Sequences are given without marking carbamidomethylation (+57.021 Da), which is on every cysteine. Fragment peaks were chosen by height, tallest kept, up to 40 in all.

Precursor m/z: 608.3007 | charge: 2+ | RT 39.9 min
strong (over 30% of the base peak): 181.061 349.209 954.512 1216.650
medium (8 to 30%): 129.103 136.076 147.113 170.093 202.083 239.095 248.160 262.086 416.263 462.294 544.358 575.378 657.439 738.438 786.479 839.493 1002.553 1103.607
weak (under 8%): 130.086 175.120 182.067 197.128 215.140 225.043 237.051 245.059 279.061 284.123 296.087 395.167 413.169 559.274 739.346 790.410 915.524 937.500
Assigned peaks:
y1+ +K: 147.113
y2+ +T: 248.160
y3+ +T: 349.209
y4+ +L: 462.294
y5+ +L: 575.378
y6+ +Y: 738.438
y7+ +T: 839.493
y8+ +D: 954.512
b2+ +NM[Oxidation]: 262.086
y1-H2O+: 129.103
y1-NH3+: 130.086
b2-NH3+: 245.059
imm(Y): 136.076
Potential peptides:
- NM[Oxidation]DTYLLTTK (0.99)
PTMs: oxidation on M2; Elemental formula: C52H86N12O19S; Theoretical neutral mass: 1214.5853 Da; Precursor error: +1.3 ppm; Intensity explained: 39%; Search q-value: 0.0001; Protein: Protein SEY1 homolog (SEY1, Q8ILT5); Organism: Plasmodium falciparum; Neutral mass: 1214.587 Da; Residues the ladder does not order: N1-M2

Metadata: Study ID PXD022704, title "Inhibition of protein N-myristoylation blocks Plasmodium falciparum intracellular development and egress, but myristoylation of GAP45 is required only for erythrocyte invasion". organism=Plasmodium falciparum 3D7. Sample conditions: strain: 3D7; material: schizont-stage parasites (saponin-lysed infected erythrocytes); treatment: vehicle (DMSO); time: 11 hours labelling, 34 to 45 hours post-invasion; medium: RPMI 1640 with Albumax II; extract: YnMyr-labelled proteins, neutravidin enriched. Proteins were digested with trypsin. Acquisition instrument: Q Exactive.